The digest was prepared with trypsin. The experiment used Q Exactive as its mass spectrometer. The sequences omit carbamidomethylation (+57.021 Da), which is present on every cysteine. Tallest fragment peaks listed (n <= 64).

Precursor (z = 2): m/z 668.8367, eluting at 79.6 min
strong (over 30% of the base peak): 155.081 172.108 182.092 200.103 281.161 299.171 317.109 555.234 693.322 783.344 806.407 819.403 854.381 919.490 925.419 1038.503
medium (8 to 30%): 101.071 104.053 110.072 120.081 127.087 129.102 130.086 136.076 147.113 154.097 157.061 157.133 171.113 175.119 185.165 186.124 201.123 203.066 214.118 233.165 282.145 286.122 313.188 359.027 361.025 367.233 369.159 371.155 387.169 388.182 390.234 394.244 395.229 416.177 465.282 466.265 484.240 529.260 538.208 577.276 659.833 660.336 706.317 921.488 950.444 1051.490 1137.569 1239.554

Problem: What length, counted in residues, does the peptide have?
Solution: The peptide has 12 residues.

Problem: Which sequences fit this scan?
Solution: QAVLAALDCGYR 99%

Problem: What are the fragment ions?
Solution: 175.119 y1, 555.234 y4, 783.344 y6, 854.381 y7, 925.419 y8, 1038.503 y9, 1137.569 y10, 200.103 b2, 299.171 b3, 538.208 y4-NH3, 182.092 b2-H2O, 281.161 b3-H2O, 282.145 b3-NH3, 394.244 b4-H2O, 395.229 b4-NH3, 465.282 b5-H2O, 466.265 b5-NH3, 101.071 a1, 172.108 a2, 659.833 parent-H2O²⁺, 171.113 internal AV, 136.076 Imm-Y

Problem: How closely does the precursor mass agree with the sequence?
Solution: From the calculated m/z, 668.8375, an error of -1.3 ppm follows.

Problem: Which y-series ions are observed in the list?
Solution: y1, y4, y6, y7, y8, y9 and y10.